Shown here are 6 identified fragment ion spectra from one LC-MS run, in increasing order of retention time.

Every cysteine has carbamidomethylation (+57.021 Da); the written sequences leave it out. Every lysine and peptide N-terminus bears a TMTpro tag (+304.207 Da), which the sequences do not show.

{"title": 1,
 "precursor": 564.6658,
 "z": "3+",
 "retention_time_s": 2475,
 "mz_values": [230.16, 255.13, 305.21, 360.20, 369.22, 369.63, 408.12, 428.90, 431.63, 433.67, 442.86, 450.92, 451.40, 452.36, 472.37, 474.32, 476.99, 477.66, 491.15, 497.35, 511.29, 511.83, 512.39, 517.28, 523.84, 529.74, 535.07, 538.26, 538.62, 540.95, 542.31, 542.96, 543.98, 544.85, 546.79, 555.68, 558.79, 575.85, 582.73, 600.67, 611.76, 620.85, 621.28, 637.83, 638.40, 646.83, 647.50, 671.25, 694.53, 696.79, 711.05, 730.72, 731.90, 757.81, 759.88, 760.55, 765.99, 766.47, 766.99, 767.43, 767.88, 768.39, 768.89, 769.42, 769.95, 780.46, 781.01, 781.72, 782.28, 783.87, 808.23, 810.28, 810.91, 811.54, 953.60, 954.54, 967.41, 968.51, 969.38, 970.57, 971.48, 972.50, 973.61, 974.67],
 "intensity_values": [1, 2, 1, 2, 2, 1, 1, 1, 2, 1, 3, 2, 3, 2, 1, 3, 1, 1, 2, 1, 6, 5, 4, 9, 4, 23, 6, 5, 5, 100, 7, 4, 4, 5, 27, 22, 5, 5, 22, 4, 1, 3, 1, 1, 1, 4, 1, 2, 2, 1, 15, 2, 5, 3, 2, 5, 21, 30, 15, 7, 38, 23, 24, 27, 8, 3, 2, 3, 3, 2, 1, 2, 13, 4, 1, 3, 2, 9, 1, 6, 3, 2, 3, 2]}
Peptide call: FKHEAAQPR (0.90)
Modified residues: only the fixed ones
Monoisotopic mass: 1690.9764 Da
Cleavages seen: 3 of 8
Neutral mass: 1690.976 Da
Residues whose order the peaks leave open: K2-E4, A5-Q7, P8-R9
Ions assigned: {"y5": 542.31, "b4²⁺": 575.85, "y8²⁺": 620.85, "b7²⁺": 711.05}

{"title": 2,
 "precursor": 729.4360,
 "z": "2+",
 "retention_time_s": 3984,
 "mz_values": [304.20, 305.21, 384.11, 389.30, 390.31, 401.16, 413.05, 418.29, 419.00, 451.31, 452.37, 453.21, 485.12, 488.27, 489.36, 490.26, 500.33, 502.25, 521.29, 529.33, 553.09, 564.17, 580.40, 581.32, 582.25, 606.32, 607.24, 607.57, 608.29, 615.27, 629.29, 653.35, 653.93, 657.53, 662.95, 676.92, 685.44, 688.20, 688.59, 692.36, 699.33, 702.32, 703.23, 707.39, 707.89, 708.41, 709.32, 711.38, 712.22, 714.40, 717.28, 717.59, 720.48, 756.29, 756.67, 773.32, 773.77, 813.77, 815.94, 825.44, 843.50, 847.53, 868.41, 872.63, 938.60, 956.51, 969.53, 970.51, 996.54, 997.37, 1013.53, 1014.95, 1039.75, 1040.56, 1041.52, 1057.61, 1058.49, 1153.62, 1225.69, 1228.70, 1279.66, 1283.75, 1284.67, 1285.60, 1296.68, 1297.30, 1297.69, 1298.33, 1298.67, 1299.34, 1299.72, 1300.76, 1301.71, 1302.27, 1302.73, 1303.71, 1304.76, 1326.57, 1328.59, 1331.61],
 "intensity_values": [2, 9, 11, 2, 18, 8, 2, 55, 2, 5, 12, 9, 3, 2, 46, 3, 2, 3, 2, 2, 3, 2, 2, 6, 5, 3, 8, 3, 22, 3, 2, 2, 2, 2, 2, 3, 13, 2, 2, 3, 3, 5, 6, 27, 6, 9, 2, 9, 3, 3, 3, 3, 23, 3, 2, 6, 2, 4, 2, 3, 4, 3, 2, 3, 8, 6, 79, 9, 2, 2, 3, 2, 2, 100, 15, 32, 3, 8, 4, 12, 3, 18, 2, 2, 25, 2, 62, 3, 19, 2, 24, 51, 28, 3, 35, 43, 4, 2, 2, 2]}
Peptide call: IAPVASITPER (0.99)
Modified residues: only the fixed ones
Monoisotopic mass: 1456.8574 Da
Cleavages seen: 9 of 10
Neutral mass: 1456.857 Da
Residues whose order the peaks leave open: P3-V4
Ions assigned: {"y2": 304.20, "y3-NH3": 384.11, "a1": 390.31, "y3": 401.16, "b1": 418.29, "b2": 489.36, "b2 iso1": 490.26, "y4": 502.25, "y5": 615.27, "a4": 657.53, "b4": 685.44, "y6": 702.32, "p-H2O²⁺": 720.48, "y7": 773.32, "b6-H2O": 825.44, "b6": 843.50, "b7-H2O": 938.60, "b7": 956.51, "y9": 969.53, "y9 iso1": 970.51, "y10": 1040.56, "y10 iso1": 1041.52, "b8": 1057.61, "b8 iso1": 1058.49, "b10": 1283.75, "b10 iso1": 1284.67}

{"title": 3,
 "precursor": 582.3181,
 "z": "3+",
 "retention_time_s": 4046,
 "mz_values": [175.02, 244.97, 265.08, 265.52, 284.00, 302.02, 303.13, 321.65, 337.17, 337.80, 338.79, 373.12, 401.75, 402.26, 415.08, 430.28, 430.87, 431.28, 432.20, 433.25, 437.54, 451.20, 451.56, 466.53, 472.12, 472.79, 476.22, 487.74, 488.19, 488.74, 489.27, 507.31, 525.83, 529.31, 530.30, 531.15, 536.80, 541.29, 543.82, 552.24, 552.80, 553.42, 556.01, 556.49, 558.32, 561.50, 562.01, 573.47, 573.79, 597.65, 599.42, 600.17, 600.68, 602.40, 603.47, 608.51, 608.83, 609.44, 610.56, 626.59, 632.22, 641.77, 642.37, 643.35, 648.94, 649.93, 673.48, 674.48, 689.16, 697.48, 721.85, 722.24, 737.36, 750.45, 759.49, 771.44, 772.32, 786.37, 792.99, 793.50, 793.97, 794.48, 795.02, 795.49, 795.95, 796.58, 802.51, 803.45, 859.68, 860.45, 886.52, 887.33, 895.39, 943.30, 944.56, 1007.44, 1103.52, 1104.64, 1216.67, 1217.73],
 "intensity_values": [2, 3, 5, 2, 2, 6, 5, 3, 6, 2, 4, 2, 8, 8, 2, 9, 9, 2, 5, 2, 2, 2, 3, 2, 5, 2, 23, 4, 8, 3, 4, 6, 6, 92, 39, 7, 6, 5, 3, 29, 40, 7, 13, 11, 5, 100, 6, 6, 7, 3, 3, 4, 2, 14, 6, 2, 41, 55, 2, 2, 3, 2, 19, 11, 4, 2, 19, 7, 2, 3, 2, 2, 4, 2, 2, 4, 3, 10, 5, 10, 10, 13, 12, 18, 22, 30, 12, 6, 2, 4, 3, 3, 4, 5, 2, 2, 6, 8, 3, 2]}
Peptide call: ALLAEGDELPEGAR (0.99)
Modified residues: only the fixed ones
Monoisotopic mass: 1743.9328 Da
Cleavages seen: 9 of 13
Neutral mass: 1743.932 Da
Residues whose order the peaks leave open: A1-L3, E11-A13
Ions assigned: {"b5²⁺": 401.75, "b6²⁺": 430.28, "y4": 432.20, "y4 iso1": 433.25, "b7²⁺": 488.19, "y5": 529.31, "y5 iso1": 530.30, "y10²⁺": 536.80, "b8²⁺": 552.80, "b3": 602.40, "b3 iso1": 603.47, "b9²⁺": 608.83, "y6": 642.37, "b4": 673.48, "b4 iso1": 674.48, "y7": 771.44, "b13²⁺": 786.37, "b5": 802.51, "b5 iso1": 803.45, "y8": 886.52, "b8": 1103.52, "b9": 1216.67, "b9 iso1": 1217.73}

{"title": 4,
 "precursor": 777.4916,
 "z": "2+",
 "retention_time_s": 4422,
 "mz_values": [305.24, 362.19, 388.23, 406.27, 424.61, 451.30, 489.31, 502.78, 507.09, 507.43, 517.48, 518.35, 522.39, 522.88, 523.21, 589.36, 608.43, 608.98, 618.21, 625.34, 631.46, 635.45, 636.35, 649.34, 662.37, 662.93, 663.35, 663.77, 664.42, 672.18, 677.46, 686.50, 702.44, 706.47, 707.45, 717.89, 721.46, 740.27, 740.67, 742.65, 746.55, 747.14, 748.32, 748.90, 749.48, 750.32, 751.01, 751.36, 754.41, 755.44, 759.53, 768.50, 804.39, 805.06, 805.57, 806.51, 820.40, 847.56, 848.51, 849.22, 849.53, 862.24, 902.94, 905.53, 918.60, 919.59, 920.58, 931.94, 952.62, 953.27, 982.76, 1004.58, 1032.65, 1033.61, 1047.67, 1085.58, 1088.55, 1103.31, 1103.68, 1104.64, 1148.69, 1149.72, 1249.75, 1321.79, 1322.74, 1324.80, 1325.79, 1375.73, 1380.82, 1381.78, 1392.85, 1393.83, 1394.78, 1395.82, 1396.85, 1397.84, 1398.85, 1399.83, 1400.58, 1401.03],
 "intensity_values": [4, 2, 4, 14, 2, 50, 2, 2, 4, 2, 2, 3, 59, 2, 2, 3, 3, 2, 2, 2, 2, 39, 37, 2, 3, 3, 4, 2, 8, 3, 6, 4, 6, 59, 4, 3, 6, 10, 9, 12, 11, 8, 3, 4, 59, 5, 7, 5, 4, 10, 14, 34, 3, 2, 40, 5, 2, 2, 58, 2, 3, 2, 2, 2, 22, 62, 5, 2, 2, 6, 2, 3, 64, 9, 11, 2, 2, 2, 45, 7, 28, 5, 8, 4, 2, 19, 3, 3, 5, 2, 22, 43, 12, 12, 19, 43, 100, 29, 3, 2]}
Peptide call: TTEIVALAK (0.99)
Modified residues: only the fixed ones
Monoisotopic mass: 1552.9685 Da
Cleavages seen: 8 of 8
Neutral mass: 1552.969 Da
Residues whose order the peaks leave open: none
Ions assigned: {"b1": 406.27, "y1": 451.30, "b2-H2O": 489.31, "b2": 507.43, "y2": 522.39, "a3": 608.43, "y3": 635.45, "y4": 706.47, "y4 iso1": 707.45, "a4": 721.46, "b4": 749.48, "b4 iso1": 750.32, "p-H2O²⁺": 768.50, "y5": 805.57, "y5 iso1": 806.51, "b5": 848.51, "y6": 918.60, "b6": 919.59, "b6 iso1": 920.58, "b7": 1032.65, "b7 iso1": 1033.61, "y7": 1047.67, "b8": 1103.68, "b8 iso1": 1104.64, "y8": 1148.69, "y8 iso1": 1149.72}

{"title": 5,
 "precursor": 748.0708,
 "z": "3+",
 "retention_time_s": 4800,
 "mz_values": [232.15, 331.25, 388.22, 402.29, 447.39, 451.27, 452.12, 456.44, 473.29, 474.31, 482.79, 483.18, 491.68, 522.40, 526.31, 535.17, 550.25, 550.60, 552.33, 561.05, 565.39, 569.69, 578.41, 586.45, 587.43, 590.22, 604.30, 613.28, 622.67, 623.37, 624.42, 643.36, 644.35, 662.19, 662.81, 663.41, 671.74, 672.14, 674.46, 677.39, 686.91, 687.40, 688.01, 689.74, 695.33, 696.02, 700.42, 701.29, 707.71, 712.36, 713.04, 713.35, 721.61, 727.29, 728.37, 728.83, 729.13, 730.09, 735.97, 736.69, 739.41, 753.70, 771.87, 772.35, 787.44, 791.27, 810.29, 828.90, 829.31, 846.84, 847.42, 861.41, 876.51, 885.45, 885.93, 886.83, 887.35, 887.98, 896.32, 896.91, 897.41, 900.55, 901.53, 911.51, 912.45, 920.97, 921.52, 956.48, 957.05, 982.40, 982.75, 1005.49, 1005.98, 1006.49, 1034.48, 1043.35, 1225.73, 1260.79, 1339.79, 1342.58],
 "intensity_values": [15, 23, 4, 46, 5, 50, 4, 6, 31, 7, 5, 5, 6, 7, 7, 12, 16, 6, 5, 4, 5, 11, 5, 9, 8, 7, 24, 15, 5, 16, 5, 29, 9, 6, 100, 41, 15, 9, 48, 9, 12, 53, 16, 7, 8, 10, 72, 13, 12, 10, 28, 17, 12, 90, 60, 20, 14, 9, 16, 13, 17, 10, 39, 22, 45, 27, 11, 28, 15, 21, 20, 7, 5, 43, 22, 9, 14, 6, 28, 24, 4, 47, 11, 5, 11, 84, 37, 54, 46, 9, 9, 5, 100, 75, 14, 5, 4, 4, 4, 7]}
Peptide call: ADVYGTASSSVLSGGLAAVGR (0.99)
Modified residues: only the fixed ones
Monoisotopic mass: 2241.1926 Da
Cleavages seen: 14 of 20
Neutral mass: 2241.191 Da
Residues whose order the peaks leave open: A1-V3, Y4-G5, S8-V11
Ions assigned: {"y2": 232.15, "y3": 331.25, "y4": 402.29, "y5": 473.29, "y5 iso1": 474.31, "y13-H2O²⁺": 578.41, "y6": 586.45, "b3": 590.22, "b10-H2O²⁺": 613.28, "y7": 643.36, "y7 iso1": 644.35, "b11-H2O²⁺": 662.81, "b11²⁺": 671.74, "y8": 700.42, "y8 iso1": 701.29, "b13²⁺": 771.87, "y9": 787.44, "b5": 810.29, "b15²⁺": 828.90, "b16²⁺": 885.45, "y10": 900.55, "y10 iso1": 901.53, "b6": 911.51, "b17²⁺": 920.97, "b18²⁺": 956.48, "b7": 982.40, "b19²⁺": 1005.98, "b20²⁺": 1034.48, "y14": 1260.79, "b11": 1342.58}

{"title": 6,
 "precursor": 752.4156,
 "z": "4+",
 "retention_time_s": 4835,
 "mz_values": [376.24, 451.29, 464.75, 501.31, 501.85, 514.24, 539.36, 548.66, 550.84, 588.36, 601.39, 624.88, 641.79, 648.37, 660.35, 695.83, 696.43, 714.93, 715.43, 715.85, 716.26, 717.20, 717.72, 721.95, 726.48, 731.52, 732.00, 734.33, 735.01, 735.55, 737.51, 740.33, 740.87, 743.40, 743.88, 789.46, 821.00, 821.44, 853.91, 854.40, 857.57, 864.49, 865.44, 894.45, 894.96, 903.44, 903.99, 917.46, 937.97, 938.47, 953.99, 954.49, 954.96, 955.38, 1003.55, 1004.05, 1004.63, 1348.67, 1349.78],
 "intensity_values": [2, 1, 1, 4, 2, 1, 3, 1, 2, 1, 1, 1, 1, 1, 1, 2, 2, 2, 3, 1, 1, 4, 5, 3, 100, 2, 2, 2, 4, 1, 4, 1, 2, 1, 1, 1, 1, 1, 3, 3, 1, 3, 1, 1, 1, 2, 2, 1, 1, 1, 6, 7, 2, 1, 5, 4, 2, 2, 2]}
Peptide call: AYPDIHVTVEETVAEGDKVVAR (0.90)
Modified residues: only the fixed ones
Monoisotopic mass: 3005.6319 Da
Cleavages seen: 6 of 21
Neutral mass: 3005.633 Da
Residues whose order the peaks leave open: A1-Y2, P3-I5, E10-R22
Ions assigned: {"b6²⁺": 501.31, "b2": 539.36, "y13²⁺": 853.91, "b5": 864.49, "b5 iso1": 865.44, "y14²⁺": 903.99, "y15²⁺": 954.49, "y16²⁺": 1003.55}

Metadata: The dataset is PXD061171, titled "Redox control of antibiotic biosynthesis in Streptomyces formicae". Species of origin: Streptomyces formicae. Recorded for this sample: material: whole-cell biomass; medium: SFM agar; time: 5 days growth. The digesting enzyme was trypsin. Acquisition: CID on Orbitrap Eclipse. Expect fragment mass errors of up to 0.5 m/z.